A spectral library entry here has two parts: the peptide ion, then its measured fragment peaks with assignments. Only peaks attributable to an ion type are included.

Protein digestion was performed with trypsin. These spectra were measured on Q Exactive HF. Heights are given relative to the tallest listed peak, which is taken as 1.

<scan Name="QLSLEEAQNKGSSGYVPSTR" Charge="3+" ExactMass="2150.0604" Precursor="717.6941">
<masses>136.076 175.119 214.154 224.139 225.123 242.150 311.171 312.156 330.129 363.200 443.228 460.252 553.298 559.318 569.795 682.336 753.373 779.403 855.406 866.440 929.446 953.473 992.484 995.482 1010.485 1138.578 1252.618</masses>
<heights>0.459 0.361 0.434 0.175 0.079 0.116 0.132 0.142 0.121 0.094 0.203 1.000 0.064 0.188 0.078 0.148 0.088 0.194 0.071 0.237 0.075 0.202 0.095 0.064 0.653 0.085 0.141</heights>
<assignment>"imm. Y" "y1" "a2" "b2-18" "b2-17" "b2" "b3-18" "b3-17" "int EEA" "y3" "y4-17" "y4" "b5-18" "y5" "y11^2" "b6-18" "b7-18" "y7" "y16^2" "y8" "b18-18^2" "y9" "y10-18" "b9-18" "y10" "y11" "y12"</assignment>
</scan>
Estimated confidence: high, 99%

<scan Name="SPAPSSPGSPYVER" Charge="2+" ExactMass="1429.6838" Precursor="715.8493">
<masses>157.097 167.081 169.096 175.119 185.092 238.119 256.128 261.121 663.343 807.398 904.453 991.484 1078.506 1175.571 1246.606</masses>
<heights>0.732 0.249 0.166 0.507 1.000 0.269 0.314 0.131 0.271 0.216 0.893 0.255 0.419 0.666 0.186</heights>
<assignment>"a2" "b2-18" "int PA" "y1" "b2" "b3-18" "b3" "int PY" "y5" "y7" "y8" "y9" "y10" "y11" "y12"</assignment>
</scan>
Estimated confidence: high, 99%